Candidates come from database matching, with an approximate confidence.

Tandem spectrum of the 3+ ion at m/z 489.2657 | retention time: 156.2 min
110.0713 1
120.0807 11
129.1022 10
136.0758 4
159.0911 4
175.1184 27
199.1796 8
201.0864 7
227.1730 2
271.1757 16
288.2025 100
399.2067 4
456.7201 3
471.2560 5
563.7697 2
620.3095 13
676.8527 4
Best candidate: ILIVDDFSTMRR (prob. 99%)
Molecular formula: C64H108N18O19S; Cleavages seen: 6 of 11; Protein: Response regulator for chemotactic signal transduction (cheY, Q88EW2); Residues: 3-14
Labelled peaks:
  120.0807 immonium F
  175.1184 y1
  199.1796 a2
  227.1730 b2
  399.2067 y6++
  456.7201 y7++
  563.7697 y9++
  620.3095 y10++
  676.8527 y11++

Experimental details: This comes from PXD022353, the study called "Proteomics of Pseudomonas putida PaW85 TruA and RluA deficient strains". Derived from Pseudomonas putida KT2440. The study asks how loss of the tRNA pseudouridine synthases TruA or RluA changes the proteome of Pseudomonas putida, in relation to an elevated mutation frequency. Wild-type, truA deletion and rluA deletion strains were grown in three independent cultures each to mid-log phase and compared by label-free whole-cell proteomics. Conditions of this sample: strain: PaW85 (KT2440 isogenic); material: whole cells; genotype: wild type; medium: M9 glucose + casamino acids; time: mid-log phase. Cleavage enzyme: trypsin. The measurements were made on LTQ Orbitrap XL.